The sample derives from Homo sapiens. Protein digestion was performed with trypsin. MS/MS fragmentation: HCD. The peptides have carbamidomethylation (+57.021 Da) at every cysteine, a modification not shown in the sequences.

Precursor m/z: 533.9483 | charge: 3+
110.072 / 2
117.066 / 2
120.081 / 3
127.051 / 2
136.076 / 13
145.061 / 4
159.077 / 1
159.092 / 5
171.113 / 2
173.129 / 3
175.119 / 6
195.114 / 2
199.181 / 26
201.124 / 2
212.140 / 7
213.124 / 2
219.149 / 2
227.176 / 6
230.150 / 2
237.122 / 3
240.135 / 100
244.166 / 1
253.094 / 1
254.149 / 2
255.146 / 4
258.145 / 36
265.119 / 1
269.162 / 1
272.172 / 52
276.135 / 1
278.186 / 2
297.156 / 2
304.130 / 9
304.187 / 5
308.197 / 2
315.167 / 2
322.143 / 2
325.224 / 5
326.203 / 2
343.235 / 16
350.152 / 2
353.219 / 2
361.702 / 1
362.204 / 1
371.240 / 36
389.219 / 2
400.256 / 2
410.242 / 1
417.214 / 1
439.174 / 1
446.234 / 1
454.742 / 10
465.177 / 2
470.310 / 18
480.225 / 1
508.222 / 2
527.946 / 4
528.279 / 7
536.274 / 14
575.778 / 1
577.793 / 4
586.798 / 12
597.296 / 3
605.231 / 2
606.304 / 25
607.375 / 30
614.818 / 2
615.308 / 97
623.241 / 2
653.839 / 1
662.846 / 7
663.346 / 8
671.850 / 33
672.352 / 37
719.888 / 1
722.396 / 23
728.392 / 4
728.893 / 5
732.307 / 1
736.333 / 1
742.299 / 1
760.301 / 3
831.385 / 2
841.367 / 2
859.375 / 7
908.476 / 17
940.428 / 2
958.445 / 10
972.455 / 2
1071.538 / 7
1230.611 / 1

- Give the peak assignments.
  - 240.135: b3-H2O
- 615.308: b11 2+
- 272.172: y2
- 672.352: y11 2+ iso1
- 371.240: y3
- 258.145: b3
- 671.850: y11 2+
- 607.375: y5
- 199.181: internal LI-CO
- 722.396: y6
- 470.310: y4
- 908.476: y7
- 536.274: y8 2+
- 136.076: Y immonium
- 586.798: y9 2+
- 454.742: y7 2+
- 304.130: internal GTY-H2O
- 663.346: y11-H2O 2+ iso1
- 1071.538: y8
- 662.846: y11-H2O 2+
- 175.119: y1
- 227.176: internal LI
- 159.092: W immonium
- 304.187: y5 2+
- 728.893: y12 2+ iso1
- 255.146: y2-NH3
- 145.061: b2
- 728.392: y12 2+
- 577.793: y9-H2O 2+
- 527.946: p-H2O 3+
- 237.122: internal TY-CO
- 173.129: internal SL-CO
- 508.222: internal GTYW
- 322.143: internal GTY
- 353.219: b4-H2O
- 350.152: internal YW
- 117.066: a2
- 230.150: a3
- 127.051: b2-H2O
- 465.177: internal YWN(deam)
- 110.072: H immonium
- 171.113: internal IG
- 201.124: internal SL
- 410.242: b5-H2O
- 159.077: internal GT
- 361.702: y6 2+
- 265.119: internal TY
- 253.094: internal N(deam)H
- 439.174: internal WN(deam)H

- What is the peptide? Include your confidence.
  1. GSLIGTYWN(deam)HVVPR, probability 99%

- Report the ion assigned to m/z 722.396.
  m/z 722.396 represents y6, namely the last 6 residues (NHVVPR), charge 1+.

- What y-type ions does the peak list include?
  y1, y2, y3, y4, y5, y6, y7, y8, y9, y11 and y12.

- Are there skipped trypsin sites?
  No missed sites.

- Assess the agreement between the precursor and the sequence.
  The theoretical m/z is 533.9475, which gives an error of +1.6 ppm.